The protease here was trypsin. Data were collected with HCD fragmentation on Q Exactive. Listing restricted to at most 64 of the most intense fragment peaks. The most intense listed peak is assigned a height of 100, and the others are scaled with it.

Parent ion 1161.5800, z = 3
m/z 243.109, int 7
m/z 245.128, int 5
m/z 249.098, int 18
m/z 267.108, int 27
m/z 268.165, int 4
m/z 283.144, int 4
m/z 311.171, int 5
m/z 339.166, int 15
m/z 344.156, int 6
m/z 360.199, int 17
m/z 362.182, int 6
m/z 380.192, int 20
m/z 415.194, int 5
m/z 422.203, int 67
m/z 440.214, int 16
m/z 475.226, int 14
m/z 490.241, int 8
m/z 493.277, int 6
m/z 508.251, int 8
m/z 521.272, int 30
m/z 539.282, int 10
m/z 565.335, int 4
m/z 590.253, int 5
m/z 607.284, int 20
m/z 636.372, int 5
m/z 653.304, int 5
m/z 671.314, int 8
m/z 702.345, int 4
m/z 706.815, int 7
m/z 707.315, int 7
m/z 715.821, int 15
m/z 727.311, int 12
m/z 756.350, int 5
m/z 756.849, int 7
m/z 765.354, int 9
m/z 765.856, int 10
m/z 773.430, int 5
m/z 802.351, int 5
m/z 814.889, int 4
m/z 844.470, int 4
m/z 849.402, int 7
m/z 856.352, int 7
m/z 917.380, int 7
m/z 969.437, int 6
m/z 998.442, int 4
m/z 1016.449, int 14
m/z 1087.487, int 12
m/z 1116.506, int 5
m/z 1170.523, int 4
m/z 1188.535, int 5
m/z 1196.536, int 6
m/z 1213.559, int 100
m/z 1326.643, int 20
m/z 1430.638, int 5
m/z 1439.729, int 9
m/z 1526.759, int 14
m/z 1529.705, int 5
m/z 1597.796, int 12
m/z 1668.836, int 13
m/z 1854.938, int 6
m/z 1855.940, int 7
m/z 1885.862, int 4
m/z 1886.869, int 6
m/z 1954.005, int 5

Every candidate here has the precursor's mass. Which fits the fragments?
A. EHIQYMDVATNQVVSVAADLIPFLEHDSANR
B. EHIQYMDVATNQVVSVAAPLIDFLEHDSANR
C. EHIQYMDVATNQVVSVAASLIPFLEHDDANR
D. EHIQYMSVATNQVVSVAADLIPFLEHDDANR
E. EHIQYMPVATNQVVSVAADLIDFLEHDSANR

Answer: C

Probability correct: 0.90
Peak labels: 360.199 -> y3, 475.226 -> y4, 590.253 -> y5, 727.311 -> y6, 856.352 -> y7, 969.437 -> y8, 1116.506 -> y9, 1213.559 -> y10, 607.284 -> y10²⁺, 1326.643 -> y11, 1439.729 -> y12, 1526.759 -> y13, 1597.796 -> y14, 1668.836 -> y15, 1854.938 -> y17, 1954.005 -> y18, 267.108 -> b2, 380.192 -> b3, 508.251 -> b4, 671.314 -> b5, 802.351 -> b6, 917.380 -> b7, 1016.449 -> b8, 1087.487 -> b9, 1188.535 -> b10, 1430.638 -> b12, 715.821 -> b12²⁺, 1529.705 -> b13, 765.354 -> b13²⁺, 814.889 -> b14²⁺, 1196.536 -> y10-NH3, 249.098 -> b2-H2O, 362.182 -> b3-H2O, 490.241 -> b4-H2O, 653.304 -> b5-H2O, 998.442 -> b8-H2O, 1170.523 -> b10-H2O, 706.815 -> b12-H2O²⁺, 707.315 -> b12-NH3²⁺, 756.350 -> b13-H2O²⁺, 756.849 -> b13-NH3²⁺, 849.402 -> b15-H2O²⁺, 243.109 -> NQ internal, 245.128 -> PF internal, 344.156 -> TNQ internal, 415.194 -> ATNQ internal, 765.856 -> b13²⁺+i, 1855.940 -> y17+i